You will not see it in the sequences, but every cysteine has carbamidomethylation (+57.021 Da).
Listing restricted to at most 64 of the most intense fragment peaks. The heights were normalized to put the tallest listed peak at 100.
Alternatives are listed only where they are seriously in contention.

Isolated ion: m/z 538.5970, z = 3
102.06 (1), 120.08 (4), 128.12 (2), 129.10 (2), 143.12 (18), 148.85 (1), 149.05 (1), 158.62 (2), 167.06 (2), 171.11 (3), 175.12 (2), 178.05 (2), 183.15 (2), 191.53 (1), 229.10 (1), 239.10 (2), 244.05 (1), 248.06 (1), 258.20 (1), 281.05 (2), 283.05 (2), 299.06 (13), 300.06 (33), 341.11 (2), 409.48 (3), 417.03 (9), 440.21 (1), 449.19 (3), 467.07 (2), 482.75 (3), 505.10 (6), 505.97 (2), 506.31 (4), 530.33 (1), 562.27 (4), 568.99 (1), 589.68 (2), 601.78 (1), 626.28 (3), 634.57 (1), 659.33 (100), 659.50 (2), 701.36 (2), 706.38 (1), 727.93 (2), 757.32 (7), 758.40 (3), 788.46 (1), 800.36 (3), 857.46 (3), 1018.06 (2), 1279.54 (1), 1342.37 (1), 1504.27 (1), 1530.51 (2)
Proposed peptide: GIEDNPMVVPLCNR (confidence 99%)
PTMs: only the fixed ones | Elemental formula: C67H112N20O22S2 | Theoretical neutral mass: 1612.7701 Da | Error: -0.6 ppm | Protein's organism: Homo sapiens | Precursor neutral mass: 1612.769 Da | Order not shown by the fragments: G1-I2, E3-P6, C12-N13
Marked peaks: 102.06 = E immonium, 143.12 = a2+, 171.11 = b2+, 175.12 = y1+, 229.10 = int. PM, 449.19 = y3+, 562.27 = y4+, 626.28 = b6+, 659.33 = y5+, 757.32 = b7+, 857.46 = y7+

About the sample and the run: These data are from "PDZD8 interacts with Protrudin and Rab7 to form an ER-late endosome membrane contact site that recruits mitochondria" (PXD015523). In terms of species, the sample is from Homo sapiens. Sample conditions: strain: HCT116; material: cells; treatment: DSP crosslinking; extract: immunoprecipitation, on-bead tryptic digest. Cleaved with trypsin. Source instrument: Q Exactive Plus. Fragment peaks have been charge-reduced to 1+ wherever their charge could be determined.